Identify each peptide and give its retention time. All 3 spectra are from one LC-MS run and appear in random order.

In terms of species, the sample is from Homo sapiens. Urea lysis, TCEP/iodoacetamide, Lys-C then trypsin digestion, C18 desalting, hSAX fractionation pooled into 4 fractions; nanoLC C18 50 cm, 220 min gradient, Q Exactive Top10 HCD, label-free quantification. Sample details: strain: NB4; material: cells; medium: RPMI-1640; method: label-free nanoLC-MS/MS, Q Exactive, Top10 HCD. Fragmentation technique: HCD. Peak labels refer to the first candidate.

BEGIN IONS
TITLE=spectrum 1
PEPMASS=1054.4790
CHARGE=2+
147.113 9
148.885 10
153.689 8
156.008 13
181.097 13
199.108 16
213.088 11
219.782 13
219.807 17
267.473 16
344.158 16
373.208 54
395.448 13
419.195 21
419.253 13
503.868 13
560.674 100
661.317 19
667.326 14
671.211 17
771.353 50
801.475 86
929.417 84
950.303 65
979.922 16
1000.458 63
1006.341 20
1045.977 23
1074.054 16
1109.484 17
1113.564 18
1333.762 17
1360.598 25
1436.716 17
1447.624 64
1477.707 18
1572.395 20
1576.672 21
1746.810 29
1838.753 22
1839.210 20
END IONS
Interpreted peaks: 147.113: y(1), 373.208: y(3), 771.353: y(7), 929.417: y(9), 1000.458: y(10), 1113.564: y(11), 1360.598: y(13), 1447.624: y(14), 1576.672: y(15), 1746.810: y(17), 199.108: b(2), 419.195: b(4), 661.317: b(6), 181.097: b(2)-H2O, 344.158: b(3)-H2O, 1045.977: precursor-NH3 2+, 213.088: internal PD
Best candidate: PTYGLESSC(+57.02)IAGTGPDEPEK [secure]
RT (min): 62.3

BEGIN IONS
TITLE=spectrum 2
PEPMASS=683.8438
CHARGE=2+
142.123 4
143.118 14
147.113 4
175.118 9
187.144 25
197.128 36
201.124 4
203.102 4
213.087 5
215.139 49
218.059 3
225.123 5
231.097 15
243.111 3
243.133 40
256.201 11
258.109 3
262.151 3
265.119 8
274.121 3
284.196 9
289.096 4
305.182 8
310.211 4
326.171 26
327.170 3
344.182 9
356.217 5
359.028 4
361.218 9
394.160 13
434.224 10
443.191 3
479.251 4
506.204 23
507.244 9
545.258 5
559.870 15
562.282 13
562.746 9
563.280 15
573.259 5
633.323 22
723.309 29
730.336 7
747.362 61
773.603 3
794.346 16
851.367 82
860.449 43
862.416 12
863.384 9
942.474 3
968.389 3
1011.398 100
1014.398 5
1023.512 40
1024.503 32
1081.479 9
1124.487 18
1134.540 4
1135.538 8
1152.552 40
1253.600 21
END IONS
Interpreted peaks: 147.113: y(1), 305.182: y(3), 434.224: y(4), 562.282: y(5), 633.323: y(6), 747.362: y(7), 860.449: y(8), 1023.512: y(9), 1152.552: y(10), 1253.600: y(11), 215.139: b(2), 344.182: b(3), 507.244: b(4), 201.124: y(2)-NH3, 545.258: y(5)-NH3, 730.336: y(7)-NH3, 1134.540: y(10)-H2O, 197.128: b(2)-H2O, 326.171: b(3)-H2O, 187.144: a(2), 479.251: a(4), 203.102: internal TE-CO, 213.087: internal TE-H2O, 231.097: internal TE, 258.109: internal QE, 394.160: internal TEY, 443.191: internal NAQE
Best candidate: ITEYLNAQESAK [secure]
Probably mixed in: ELIC(+57.02)GAC(+57.02)SDVSR [z=2] - 175.118: y(1), 243.133: b(2), 262.151: y(2), 356.217: b(3), 361.218: y(3), 563.280: y(5), 723.309: y(6), 794.346: y(7), 851.367: y(8), 1011.398: y(9), 1124.487: y(10)
RT (min): 48.3

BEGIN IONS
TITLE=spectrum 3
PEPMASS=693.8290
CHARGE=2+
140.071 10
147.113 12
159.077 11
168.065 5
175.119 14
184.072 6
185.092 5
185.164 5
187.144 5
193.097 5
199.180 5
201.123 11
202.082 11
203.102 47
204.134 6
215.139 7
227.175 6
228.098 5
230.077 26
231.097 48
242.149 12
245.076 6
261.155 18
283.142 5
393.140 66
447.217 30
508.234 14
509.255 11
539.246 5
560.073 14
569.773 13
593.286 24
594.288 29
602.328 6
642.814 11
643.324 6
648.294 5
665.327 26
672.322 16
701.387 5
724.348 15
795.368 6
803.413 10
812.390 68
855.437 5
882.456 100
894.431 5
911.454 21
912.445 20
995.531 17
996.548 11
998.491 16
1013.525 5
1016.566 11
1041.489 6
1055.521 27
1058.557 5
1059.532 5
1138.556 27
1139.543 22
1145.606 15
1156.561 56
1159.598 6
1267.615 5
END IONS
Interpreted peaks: 147.113: y(1), 261.155: y(2), 447.217: y(4), 594.288: y(5), 665.327: y(6), 812.390: y(7), 911.454: y(8), 998.491: y(9), 1055.521: y(10), 1156.561: y(11), 231.097: b(2), 648.294: y(6)-NH3, 795.368: y(7)-NH3, 894.431: y(8)-NH3, 1138.556: y(11)-H2O, 1139.543: y(11)-NH3, 569.773: y(11)-H2O 2+, 203.102: a(2), 159.077: internal TG
Best candidate: TETGSVFAFGENK [secure]
RT (min): 66.1